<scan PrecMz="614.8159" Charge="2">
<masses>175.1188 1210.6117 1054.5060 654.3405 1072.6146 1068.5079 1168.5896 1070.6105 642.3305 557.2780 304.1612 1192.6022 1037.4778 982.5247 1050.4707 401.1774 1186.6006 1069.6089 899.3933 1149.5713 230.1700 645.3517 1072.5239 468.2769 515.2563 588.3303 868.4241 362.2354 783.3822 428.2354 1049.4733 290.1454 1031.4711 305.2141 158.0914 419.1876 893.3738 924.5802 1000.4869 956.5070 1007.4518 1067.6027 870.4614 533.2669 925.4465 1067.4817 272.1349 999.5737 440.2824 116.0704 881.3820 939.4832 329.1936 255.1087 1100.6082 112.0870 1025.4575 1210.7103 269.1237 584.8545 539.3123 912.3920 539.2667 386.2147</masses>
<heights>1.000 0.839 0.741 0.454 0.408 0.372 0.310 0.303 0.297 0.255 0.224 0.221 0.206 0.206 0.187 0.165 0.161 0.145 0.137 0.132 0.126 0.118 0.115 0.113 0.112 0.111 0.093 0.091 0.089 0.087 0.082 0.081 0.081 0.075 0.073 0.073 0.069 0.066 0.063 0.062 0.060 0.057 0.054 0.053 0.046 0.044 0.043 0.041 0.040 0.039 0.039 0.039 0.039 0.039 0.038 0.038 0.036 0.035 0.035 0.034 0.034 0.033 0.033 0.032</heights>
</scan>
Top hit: (tmtpro)-YADERDR
Confidence in the match: 0.95
Modifications: a TMTpro tag on the N-terminus
Formula: C45[13C]7H82N14[15N]2O18
Error: +0.3 ppm
Explained intensity: 37%
Bonds covered: 6 of 6
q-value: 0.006
Observed mass: 1227.617 Da
Order not shown by the fragments: none
Peak assignments: R-17 immonium at 112.0870; y1-17 at 158.0914; y1 at 175.1188; y2-18 at 272.1349; y2 at 290.1454; whole tag at 305.2141; DER internal at 401.1774; y3-18 at 428.2354; a1 at 440.2824; b1 at 468.2769; b2 at 539.3123; y4-18 at 557.2780; b3 at 654.3405; b4 at 783.3822; b5 at 939.4832; b6-17 at 1037.4778; b6 at 1054.5060

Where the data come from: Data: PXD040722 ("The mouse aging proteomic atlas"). Origin (species): Mus musculus. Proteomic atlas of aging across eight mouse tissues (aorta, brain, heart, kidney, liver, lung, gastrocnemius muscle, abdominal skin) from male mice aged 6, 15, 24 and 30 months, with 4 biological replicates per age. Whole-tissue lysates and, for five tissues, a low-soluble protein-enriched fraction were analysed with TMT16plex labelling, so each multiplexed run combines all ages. Sample conditions: strain: C57BL/6J; genotype: wild type; mixed in run: ages 6, 15, 24 and 30 months. Peptides were produced with trypsin as the protease. Mass spectrometer: Orbitrap Fusion Lumos.